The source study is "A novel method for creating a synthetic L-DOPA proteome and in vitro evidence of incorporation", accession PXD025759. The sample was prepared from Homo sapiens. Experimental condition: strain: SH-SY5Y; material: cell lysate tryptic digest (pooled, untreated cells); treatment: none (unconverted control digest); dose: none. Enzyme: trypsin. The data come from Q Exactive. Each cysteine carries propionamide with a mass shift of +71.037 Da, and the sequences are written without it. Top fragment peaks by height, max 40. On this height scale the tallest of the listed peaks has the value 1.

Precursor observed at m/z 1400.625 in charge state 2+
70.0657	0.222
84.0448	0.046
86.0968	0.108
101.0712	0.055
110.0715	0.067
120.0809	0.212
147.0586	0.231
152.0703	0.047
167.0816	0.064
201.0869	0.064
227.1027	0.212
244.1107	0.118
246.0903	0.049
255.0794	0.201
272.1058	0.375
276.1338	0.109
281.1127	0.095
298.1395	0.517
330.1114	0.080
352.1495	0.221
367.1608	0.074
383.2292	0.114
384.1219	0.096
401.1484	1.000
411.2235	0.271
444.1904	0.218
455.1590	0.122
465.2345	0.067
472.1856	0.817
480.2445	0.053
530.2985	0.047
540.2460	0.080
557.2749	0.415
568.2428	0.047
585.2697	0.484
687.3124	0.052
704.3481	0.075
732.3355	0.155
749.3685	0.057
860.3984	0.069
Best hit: CPEALFQPSFLGMESCGIHETTFN
Assignment confidence: 0.90
Modifications: only the fixed ones
Elemental formula: C123H182N30O39S3
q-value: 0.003
Termini: one end was not made by the enzyme
Stretches of unproven order: C1-P2, P8-N24
Peaks accounted for:
70.0657	0.222 = immonium P
84.0448	0.046 = immonium E-H2O
86.0968	0.108 = immonium L/I
101.0712	0.055 = immonium Q
110.0715	0.067 = immonium H
120.0809	0.212 = immonium F
147.0586	0.231 = a1+
152.0703	0.047 = n/a
167.0816	0.064 = n/a
201.0869	0.064 = internal EA
227.1027	0.212 = internal PE
244.1107	0.118 = a2+
246.0903	0.049 = n/a
255.0794	0.201 = n/a
272.1058	0.375 = b2+
276.1338	0.109 = internal FQ
281.1127	0.095 = n/a
298.1395	0.517 = internal PEA
330.1114	0.080 = n/a
352.1495	0.221 = n/a
367.1608	0.074 = n/a
383.2292	0.114 = n/a
384.1219	0.096 = n/a
401.1484	1.000 = b3+
411.2235	0.271 = internal PEAL
444.1904	0.218 = a4+
455.1590	0.122 = n/a
465.2345	0.067 = n/a
472.1856	0.817 = b4+
480.2445	0.053 = n/a
530.2985	0.047 = n/a
540.2460	0.080 = n/a
557.2749	0.415 = a5+
568.2428	0.047 = n/a
585.2697	0.484 = b5+
687.3124	0.052 = n/a
704.3481	0.075 = n/a
732.3355	0.155 = b6+
749.3685	0.057 = n/a
860.3984	0.069 = b7+